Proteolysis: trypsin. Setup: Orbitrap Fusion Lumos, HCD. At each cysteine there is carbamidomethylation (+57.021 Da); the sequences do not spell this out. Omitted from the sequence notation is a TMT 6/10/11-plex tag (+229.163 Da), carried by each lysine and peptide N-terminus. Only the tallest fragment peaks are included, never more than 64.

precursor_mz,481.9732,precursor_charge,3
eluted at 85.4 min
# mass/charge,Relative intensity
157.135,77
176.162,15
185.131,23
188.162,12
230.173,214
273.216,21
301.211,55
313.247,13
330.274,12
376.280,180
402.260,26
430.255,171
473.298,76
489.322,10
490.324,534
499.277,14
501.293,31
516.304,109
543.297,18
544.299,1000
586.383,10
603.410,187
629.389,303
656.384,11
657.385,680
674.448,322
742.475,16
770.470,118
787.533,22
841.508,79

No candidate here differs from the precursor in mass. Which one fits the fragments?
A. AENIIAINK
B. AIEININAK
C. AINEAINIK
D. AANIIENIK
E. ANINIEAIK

Pick A, AENIIAINK. Tally of matched b and y ions: 11 for A, 4 for B, 6 for C, 4 for D and 2 for E.

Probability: 99%
What each peak is: 376.280: y1 | 490.324: y2 | 603.410: y3 | 674.448: y4 | 787.533: y5 | 301.211: b1 | 430.255: b2 | 544.299: b3 | 657.385: b4 | 770.470: b5 | 841.508: b6 | 473.298: y2-NH3 | 586.383: y3-NH3 | 273.216: a1 | 402.260: a2 | 516.304: a3 | 629.389: a4 | 742.475: a5 | 157.135: int IA-CO | 185.131: int IA | 230.173: cleaved tag